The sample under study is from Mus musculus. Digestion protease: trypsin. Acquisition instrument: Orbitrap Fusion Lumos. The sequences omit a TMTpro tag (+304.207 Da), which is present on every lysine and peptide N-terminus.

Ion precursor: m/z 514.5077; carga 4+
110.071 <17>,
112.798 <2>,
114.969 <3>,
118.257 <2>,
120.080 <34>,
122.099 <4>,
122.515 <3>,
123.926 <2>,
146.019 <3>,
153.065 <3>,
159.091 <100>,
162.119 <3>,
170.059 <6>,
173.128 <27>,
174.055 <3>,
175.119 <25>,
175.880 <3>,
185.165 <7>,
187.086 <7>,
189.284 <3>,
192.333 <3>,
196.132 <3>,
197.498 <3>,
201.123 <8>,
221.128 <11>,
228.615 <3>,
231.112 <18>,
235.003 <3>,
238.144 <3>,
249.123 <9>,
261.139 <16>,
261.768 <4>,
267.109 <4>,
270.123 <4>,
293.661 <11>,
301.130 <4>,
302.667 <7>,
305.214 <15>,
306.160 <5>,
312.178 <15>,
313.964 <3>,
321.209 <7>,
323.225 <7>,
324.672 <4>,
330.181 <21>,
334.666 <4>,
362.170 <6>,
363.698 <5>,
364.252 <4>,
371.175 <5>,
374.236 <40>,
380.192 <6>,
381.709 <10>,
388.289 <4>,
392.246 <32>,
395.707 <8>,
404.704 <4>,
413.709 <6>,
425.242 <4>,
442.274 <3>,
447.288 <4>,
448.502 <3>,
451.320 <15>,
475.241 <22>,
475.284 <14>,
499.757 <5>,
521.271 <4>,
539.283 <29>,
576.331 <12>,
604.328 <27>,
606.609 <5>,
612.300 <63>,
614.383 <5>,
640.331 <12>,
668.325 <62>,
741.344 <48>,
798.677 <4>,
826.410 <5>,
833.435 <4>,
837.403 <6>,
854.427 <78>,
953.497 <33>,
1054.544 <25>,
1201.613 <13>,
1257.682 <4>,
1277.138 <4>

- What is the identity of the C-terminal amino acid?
  Arginine, written R.

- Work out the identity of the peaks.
  175.12 -> y1, 312.18 -> y2, 475.24 -> y3, 612.30 -> y4, 741.34 -> y5, 371.18 -> y5^2, 854.43 -> y6, 953.50 -> y7, 1054.54 -> y8, 1201.61 -> y9, 392.25 -> b1, 539.28 -> b2, 668.33 -> b3, 362.17 -> y5-H2O^2, 837.40 -> y6-NH3, 475.28 -> b2-CH4SO, 521.27 -> b2-H2O, 604.33 -> b3-CH4SO, 364.25 -> a1, 640.33 -> a3, 173.13 -> TV-CO internal, 201.12 -> TV internal, 221.13 -> FT-CO internal, 231.11 -> FT-H2O internal, 249.12 -> FT internal, 267.11 -> EH internal, 301.13 -> HY internal, 380.19 -> IEH internal, 110.07 -> imm(H), 120.08 -> imm(F), 159.09 -> imm(W), 305.21 -> intact tag

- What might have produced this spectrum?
  SM[Oxidation]EWFTVIEHYHR
Posterior probability: 99%